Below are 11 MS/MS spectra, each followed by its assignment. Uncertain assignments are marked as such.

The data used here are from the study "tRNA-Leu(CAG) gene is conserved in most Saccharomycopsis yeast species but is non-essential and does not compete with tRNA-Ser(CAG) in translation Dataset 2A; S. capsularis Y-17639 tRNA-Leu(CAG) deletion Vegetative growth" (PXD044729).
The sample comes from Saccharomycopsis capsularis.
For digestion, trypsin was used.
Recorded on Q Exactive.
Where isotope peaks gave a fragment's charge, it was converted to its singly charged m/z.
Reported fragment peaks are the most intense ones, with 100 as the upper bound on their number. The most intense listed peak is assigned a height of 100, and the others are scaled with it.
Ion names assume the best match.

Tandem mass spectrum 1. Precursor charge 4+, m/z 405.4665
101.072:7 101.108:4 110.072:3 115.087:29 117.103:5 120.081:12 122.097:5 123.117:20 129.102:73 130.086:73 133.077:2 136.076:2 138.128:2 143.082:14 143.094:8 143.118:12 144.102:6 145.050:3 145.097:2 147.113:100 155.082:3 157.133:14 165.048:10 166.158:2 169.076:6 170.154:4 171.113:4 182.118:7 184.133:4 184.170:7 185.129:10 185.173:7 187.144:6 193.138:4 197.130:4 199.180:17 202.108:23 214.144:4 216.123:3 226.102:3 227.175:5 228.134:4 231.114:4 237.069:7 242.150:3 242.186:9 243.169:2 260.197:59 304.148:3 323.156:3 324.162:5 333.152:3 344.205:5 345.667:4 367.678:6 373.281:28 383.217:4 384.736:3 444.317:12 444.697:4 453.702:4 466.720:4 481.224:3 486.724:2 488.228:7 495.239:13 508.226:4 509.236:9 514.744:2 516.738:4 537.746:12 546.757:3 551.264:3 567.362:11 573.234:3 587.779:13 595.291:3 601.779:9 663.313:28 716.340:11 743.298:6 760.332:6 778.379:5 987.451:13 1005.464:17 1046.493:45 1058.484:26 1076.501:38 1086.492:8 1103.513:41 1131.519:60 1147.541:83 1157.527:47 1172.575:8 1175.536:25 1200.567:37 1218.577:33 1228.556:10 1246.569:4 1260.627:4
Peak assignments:
- 147.113: y1
- 260.197: y2
- 373.281: y3
- 187.144: y3++
- 444.317: y4
- 143.082: b2
- 242.150: b3
- 1175.536: b13
- 1246.569: b14
- 129.102: y1-H2O
- 130.086: y1-NH3
- 242.186: y2-H2O
- 243.169: y2-NH3
- 1157.527: b13-H2O
- 1228.556: b14-H2O
- 115.087: a2
- 1147.541: a13
- 1218.577: a14
- 101.072: imm. Q
- 101.108: imm. K
Sequences that fit:
1. AAVQDGILPGGGTALLK with a calcium ion in place of two protons (+37.947 Da) (unlocalised): weak
Neutral mass: 1617.837 Da

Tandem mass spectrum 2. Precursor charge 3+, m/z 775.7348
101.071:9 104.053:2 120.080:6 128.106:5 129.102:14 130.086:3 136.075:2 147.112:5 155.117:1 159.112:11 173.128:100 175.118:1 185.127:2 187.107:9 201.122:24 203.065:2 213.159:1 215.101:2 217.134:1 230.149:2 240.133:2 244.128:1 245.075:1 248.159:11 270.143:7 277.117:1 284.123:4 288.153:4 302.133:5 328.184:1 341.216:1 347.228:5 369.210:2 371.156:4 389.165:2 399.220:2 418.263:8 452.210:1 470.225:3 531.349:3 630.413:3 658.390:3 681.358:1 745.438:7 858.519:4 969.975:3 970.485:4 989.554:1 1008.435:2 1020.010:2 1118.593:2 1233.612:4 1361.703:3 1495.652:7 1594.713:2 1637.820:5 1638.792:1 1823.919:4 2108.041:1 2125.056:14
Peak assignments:
- 147.112: y1
- 248.159: y2
- 347.228: y3
- 418.263: y4
- 531.349: y5
- 630.413: y6
- 745.438: y7
- 858.519: y8
- 201.122: b2
- 129.102: y1-H2O
- 130.086: y1-NH3
- 230.149: y2-H2O
- 173.128: a2
- 159.112: internal SV-CO
- 185.127: internal IA
- 187.107: internal SV
- 203.065: internal DS
- 213.159: internal VI
- 215.101: internal VD
- 277.117: internal FE
- 284.123: internal VDS-H2O
- 302.133: internal VDS
- 328.184: internal IDV
- 399.220: internal DVIA
- 101.071: imm. Q
- 104.053: imm. M
- 120.080: imm. F
Sequences that fit:
1. TVAVDSVFEQNEM(ox)IDVIAVTK selected as M+1: strong
Chemical formula: C101H166N24O36S
Calculated monoisotopic mass: 2323.1617 Da
Intensity explained: 72%
Neutral mass: 2324.183 Da (M+1 peak)
Order not fixed by the main ion series: T1-V2, A3-M13

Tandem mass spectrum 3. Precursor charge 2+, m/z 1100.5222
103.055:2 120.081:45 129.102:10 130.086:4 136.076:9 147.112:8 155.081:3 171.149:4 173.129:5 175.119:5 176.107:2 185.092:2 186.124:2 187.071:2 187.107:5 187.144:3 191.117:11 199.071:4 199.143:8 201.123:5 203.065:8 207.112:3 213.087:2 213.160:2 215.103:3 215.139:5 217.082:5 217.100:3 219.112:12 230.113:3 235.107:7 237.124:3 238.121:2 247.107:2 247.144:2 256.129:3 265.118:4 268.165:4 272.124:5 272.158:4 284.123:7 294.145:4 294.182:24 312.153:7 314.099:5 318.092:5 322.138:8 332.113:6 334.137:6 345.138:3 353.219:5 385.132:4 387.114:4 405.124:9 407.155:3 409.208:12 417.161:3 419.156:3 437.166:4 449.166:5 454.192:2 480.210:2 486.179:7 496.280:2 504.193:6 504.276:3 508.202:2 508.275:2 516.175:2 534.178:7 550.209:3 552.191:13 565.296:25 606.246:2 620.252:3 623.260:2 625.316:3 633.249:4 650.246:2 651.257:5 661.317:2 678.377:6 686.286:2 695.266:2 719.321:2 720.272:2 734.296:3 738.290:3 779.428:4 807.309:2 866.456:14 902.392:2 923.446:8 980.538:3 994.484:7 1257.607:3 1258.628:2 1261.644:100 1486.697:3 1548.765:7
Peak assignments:
- 147.112: y1
- 294.182: y2
- 409.208: y3
- 508.275: y4
- 565.296: y5
- 678.377: y6
- 779.428: y7
- 866.456: y8
- 219.112: b2
- 334.137: b3
- 449.166: b4
- 550.209: b5
- 129.102: y1-H2O
- 130.086: y1-NH3
- 695.266: b6-H2O
- 191.117: a2
- 272.124: internal GVD
- 272.158: internal TIG
- 345.138: internal TQD
- 407.155: internal QDY
- 508.202: internal YTQD
- 120.081: imm. F
- 136.076: imm. Y
Sequences that fit:
1. FADDTYTQDYISTIGVDFK selected as M+1: strong
2. FADDTTYQDYISTIGVDFK selected as M+1: very weak
Chemical formula: C100H143N21O35
Calculated monoisotopic mass: 2198.0055 Da
Intensity explained: 35%
Neutral mass: 2199.030 Da (M+1 peak)
Order not fixed by the main ion series: F1-A2, Y6-I11

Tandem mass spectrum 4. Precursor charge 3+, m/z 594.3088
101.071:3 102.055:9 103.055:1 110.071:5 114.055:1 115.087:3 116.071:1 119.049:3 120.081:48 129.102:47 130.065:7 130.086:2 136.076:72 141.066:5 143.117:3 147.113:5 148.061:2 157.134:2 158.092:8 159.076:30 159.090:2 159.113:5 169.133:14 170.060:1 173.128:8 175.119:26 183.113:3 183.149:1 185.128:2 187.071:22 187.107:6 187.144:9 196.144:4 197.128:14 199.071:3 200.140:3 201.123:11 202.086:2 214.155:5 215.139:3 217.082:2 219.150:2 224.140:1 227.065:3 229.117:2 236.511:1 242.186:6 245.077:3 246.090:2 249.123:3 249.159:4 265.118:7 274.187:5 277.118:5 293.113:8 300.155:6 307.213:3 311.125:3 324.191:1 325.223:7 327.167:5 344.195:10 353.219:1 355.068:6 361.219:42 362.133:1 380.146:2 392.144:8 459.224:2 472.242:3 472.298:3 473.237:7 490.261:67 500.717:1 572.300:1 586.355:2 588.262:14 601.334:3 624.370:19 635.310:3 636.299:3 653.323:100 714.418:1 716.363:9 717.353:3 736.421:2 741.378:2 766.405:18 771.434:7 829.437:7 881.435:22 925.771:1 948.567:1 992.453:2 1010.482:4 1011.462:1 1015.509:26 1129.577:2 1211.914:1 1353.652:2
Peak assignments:
- 175.119: y1
- 274.187: y2
- 361.219: y3
- 490.261: y4
- 653.323: y5
- 327.167: y5++
- 766.405: y6
- 881.435: y7
- 1010.482: y8
- 741.378: y12++
- 187.071: b2
- 300.155: b3
- 624.370: b6
- 771.434: b7
- 1015.509: b9
- 158.092: y1-NH3
- 344.195: y3-NH3
- 473.237: y4-NH3
- 635.310: y5-H2O
- 636.299: y5-NH3
- 159.076: a2
- 157.134: internal AL-CO
- 159.113: internal SV-CO
- 169.133: internal PV-CO
- 185.128: internal AL
- 187.107: internal SV
- 197.128: internal PV
- 199.071: internal ES-H2O
- 201.123: internal DL-CO
- 217.082: internal ES
- 229.117: internal DL
- 242.186: internal LK
- 245.077: internal Q(deam)D
- 249.123: internal FQ(deam)-CO
- 265.118: internal YE-CO
- 277.118: internal FQ(deam)
- 293.113: internal YE
- 325.223: internal KPV
- 362.133: internal YES-H2O
- 380.146: internal YES
- 392.144: internal FQ(deam)D
- 588.262: internal PVFQ(deam)D
- 102.055: imm. E
- 120.081: imm. F
- 136.076: imm. Y
Sequences that fit:
1. DALKPVFQ(deam)DLYESVR: very strong
Chemical formula: C81H125N19O26
Calculated monoisotopic mass: 1779.9043 Da
Intensity explained: 77%
Neutral mass: 1779.905 Da
Order not fixed by the main ion series: D1-A2, K4-V6

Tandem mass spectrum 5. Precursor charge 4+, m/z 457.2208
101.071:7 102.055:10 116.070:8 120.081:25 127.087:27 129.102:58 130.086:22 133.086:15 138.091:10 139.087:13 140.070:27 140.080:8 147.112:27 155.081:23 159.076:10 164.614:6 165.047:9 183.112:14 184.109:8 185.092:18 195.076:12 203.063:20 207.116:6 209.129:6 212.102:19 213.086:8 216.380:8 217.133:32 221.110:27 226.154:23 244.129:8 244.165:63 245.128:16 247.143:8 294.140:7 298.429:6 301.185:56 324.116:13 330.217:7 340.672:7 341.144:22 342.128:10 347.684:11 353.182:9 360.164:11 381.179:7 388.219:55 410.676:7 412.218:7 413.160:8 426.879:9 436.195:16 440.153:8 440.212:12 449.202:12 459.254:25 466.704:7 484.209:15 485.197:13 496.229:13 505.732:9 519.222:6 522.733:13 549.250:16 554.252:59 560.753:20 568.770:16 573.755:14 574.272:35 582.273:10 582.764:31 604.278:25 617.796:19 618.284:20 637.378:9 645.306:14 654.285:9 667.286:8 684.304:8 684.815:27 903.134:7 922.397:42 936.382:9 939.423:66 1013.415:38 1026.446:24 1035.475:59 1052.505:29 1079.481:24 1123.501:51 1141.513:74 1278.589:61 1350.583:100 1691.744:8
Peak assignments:
- 147.112: y1
- 244.165: y2
- 301.185: y3
- 388.219: y4
- 459.254: y5
- 449.202: y9++
- 522.733: y10++
- 1141.513: y11
- 684.815: y13++
- 129.102: y1-H2O
- 130.086: y1-NH3
- 226.154: y2-H2O
- 1026.446: y10-H2O
- 1123.501: y11-H2O
- 212.102: b2-H2O
- 213.086: b2-NH3
- 341.144: b3-H2O
- 342.128: b3-NH3
- 440.212: b4-H2O
- 554.252: b5-H2O
- 1350.583: b12-NH3
- 101.071: a1
- 102.055: imm. E
- 120.081: imm. F
Sequences that fit:
1. QTEVNLPFITADASGPK and a calcium ion in place of two protons (+37.947 Da), position not fixed by the fragments: strong
Neutral mass: 1824.854 Da

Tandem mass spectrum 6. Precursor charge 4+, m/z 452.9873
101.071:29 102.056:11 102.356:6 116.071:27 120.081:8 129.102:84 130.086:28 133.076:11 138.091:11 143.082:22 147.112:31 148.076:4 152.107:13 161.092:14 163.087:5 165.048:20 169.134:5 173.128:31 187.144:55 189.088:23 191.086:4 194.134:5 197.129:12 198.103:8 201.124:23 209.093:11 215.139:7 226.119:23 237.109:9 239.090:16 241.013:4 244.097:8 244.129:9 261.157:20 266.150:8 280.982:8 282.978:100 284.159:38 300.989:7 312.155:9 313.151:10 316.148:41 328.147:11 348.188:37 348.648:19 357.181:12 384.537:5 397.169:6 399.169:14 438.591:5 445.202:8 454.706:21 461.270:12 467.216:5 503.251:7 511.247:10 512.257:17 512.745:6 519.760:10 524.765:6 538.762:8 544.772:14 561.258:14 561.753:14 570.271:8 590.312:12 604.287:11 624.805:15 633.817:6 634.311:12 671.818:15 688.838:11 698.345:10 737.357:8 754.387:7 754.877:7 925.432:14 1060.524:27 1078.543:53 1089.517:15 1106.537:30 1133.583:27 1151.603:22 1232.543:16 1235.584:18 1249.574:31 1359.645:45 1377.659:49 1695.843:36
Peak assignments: none
Sequences that fit: no peptide assigned
Neutral mass: 1807.920 Da

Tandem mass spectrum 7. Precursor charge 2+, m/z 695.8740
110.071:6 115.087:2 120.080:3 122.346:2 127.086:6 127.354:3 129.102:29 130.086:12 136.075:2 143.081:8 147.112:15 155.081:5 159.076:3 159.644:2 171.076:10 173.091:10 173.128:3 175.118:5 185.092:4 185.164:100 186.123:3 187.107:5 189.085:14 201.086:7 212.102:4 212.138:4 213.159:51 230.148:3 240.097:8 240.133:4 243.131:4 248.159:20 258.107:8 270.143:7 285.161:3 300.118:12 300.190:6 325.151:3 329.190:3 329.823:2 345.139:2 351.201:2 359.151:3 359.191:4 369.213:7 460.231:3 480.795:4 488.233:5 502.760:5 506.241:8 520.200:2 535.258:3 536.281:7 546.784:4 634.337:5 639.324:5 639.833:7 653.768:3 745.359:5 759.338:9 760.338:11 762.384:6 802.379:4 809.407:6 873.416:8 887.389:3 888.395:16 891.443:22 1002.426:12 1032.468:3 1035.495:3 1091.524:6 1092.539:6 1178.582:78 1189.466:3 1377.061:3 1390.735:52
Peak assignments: none
Sequences that fit: no reliable match
Neutral mass: 1389.733 Da

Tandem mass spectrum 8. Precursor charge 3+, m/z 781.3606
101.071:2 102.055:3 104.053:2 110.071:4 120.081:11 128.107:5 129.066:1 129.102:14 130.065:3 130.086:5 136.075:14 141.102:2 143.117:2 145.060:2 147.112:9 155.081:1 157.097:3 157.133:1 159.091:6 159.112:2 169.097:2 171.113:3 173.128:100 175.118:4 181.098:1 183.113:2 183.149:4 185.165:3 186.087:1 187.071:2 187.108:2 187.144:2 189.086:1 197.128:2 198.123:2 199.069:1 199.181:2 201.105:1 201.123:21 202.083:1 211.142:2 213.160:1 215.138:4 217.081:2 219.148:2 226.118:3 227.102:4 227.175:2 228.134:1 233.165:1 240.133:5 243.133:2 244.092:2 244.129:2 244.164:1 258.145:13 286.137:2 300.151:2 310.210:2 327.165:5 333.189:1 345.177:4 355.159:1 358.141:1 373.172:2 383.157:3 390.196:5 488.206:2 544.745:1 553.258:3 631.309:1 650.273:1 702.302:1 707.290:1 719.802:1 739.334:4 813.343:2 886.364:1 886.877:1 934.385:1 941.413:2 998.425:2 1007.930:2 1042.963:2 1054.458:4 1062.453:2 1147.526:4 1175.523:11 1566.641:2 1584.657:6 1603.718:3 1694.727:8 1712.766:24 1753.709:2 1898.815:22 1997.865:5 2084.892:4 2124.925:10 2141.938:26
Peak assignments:
- 147.112: y1
- 390.196: y3
- 553.258: y4
- 739.334: y5
- 1054.458: y7
- 1898.815: y15
- 1997.865: y16
- 2084.892: y17
- 1042.963: y17++
- 2141.938: y18
- 201.123: b2
- 258.145: b3
- 345.177: b4
- 1175.523: b12
- 1603.718: b15
- 129.102: y1-H2O
- 130.086: y1-NH3
- 373.172: y3-NH3
- 941.413: y15-NH3++
- 2124.925: y18-NH3
- 1062.453: y18-H2O++
- 183.113: b2-H2O
- 240.133: b3-H2O
- 327.165: b4-H2O
- 173.128: a2
- 1147.526: a12
- 141.102: internal AP-CO
- 143.117: internal LG-CO
- 145.060: internal GS
- 157.097: internal VG
- 159.112: internal SV-CO
- 169.097: internal AP
- 171.113: internal LG
- 183.149: internal PI-CO
- 187.108: internal SV
- 211.142: internal PI
- 215.138: internal EI-CO
- 226.118: internal GSV-H2O
- 227.102: internal PE
- 243.133: internal EI
- 244.092: internal NE
- 244.129: internal GSV
- 102.055: imm. E
- 136.075: imm. Y
- 159.091: imm. W
Sequences that fit:
1. SLGSVGEPIAPEIWEWYNEK plus a calcium ion in place of two protons (+37.947 Da), site not determined: strong
Neutral mass: 2341.060 Da

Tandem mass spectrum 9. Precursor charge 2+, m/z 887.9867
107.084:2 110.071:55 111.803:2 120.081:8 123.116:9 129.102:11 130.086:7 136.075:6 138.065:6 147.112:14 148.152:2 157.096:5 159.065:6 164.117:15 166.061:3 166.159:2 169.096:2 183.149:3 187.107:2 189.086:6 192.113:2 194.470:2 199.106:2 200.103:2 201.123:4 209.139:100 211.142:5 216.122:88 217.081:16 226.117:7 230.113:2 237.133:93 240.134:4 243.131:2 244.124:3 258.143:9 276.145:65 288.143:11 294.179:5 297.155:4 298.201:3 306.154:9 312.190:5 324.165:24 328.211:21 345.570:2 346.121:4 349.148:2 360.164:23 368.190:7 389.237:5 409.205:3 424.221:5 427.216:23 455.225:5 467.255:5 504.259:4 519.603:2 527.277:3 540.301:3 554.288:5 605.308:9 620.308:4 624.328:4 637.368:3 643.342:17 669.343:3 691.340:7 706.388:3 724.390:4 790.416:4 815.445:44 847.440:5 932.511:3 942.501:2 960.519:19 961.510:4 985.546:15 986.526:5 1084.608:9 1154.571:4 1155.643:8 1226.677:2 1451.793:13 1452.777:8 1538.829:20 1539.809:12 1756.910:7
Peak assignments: none
Sequences that fit: unknown
Neutral mass: 1773.959 Da

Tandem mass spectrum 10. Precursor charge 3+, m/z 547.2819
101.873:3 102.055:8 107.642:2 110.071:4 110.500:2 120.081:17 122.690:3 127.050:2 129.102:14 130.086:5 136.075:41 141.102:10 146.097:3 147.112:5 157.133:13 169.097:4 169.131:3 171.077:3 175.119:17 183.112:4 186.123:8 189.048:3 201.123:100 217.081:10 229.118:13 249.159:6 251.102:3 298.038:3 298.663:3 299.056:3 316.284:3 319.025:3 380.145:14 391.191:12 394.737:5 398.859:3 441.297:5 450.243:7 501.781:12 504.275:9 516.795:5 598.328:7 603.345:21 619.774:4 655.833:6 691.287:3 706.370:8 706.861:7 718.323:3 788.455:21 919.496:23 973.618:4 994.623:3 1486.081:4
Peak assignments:
- 175.119: y1
- 391.191: y3
- 504.275: y4
- 603.345: y5
- 788.455: y6
- 394.737: y6++
- 919.496: y7
- 516.795: y8++
- 598.328: y9++
- 655.833: y10++
- 706.370: y11++
- 229.118: b2
- 201.123: a2
- 217.081: internal TD
- 380.145: internal TDY
- 102.055: imm. E
- 136.075: imm. Y
Sequences that fit:
1. DLTDYLMK(cam)VLSER: strong
Chemical formula: C71H118N18O24S
Calculated monoisotopic mass: 1638.8287 Da
Intensity explained: 63%
Neutral mass: 1638.824 Da
Order not fixed by the main ion series: D1-L2, S11-E12

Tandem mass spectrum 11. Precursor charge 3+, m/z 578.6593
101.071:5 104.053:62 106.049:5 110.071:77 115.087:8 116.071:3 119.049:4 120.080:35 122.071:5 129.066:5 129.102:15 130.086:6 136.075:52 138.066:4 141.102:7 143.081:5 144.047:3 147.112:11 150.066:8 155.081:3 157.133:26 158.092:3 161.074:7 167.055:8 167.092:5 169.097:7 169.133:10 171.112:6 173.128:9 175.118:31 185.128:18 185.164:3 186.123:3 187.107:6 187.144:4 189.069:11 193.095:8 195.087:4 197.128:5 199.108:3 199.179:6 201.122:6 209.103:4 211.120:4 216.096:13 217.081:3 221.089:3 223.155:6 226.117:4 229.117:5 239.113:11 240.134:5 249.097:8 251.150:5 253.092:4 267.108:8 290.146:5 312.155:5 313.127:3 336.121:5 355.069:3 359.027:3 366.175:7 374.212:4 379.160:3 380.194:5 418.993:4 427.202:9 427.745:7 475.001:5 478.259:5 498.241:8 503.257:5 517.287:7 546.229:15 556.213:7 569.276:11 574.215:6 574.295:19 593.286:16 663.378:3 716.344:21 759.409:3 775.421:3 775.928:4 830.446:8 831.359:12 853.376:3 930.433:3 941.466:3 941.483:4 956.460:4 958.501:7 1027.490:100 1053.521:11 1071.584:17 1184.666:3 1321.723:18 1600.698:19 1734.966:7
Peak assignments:
- 175.118: y1
- 374.212: y3
- 503.257: y4
- 574.295: y5
- 759.409: y6
- 830.446: y7
- 958.501: y8
- 1071.584: y9
- 1184.666: y10
- 1321.723: y11
- 775.421: y13++
- 517.287: y13+++
- 185.128: b2
- 663.378: b6
- 158.092: y1-NH3
- 941.483: y8-NH3
- 157.133: a2
- 366.175: internal VEH
- 101.071: imm. Q
- 110.071: imm. H
- 775.928: y13++ isotope
Sequences that fit:
1. ALVEHIIQAK(cam)AEAQR: strong
Chemical formula: C75H128N24O23
Calculated monoisotopic mass: 1732.9584 Da
Intensity explained: 27%
Neutral mass: 1732.956 Da
Order not fixed by the main ion series: A1-L2, V3-E4, A13-Q14